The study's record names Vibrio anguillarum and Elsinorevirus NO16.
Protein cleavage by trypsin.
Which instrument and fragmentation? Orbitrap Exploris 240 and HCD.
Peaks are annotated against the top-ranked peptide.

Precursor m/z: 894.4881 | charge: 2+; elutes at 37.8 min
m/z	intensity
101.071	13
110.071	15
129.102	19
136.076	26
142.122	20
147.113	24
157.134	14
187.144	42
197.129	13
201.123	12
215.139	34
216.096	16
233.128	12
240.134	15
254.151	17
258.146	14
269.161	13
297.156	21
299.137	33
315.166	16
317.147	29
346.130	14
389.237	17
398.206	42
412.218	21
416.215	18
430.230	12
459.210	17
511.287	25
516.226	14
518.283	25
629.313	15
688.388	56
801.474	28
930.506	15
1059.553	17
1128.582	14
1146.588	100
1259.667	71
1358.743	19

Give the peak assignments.
y1+ +K 147.113, y3+ +LE 389.237, y4+ +E 518.283, y6+ +GL 688.388, y7+ +I 801.474, y9+ +EE 1059.553, y10+ +S 1146.588, y11+ +I 1259.667, y12+ +V 1358.743, b2+ +LT 215.139, b5+ +GGT 430.230, y1-H2O+ 129.102, y2-H2O+ 258.146, y10-H2O+ 1128.582, b2-H2O+ 197.129, b3-H2O+ 254.151, b5-H2O+ 412.218, b6-H2O+ 511.287, a2+ 187.144, internal TV 201.123, internal TGG 216.096, internal GGTV 315.166, internal TGGT 317.147, internal ISEE 459.210

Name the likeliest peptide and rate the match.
{"LTGGTVISEEIGLELEK": 0.99}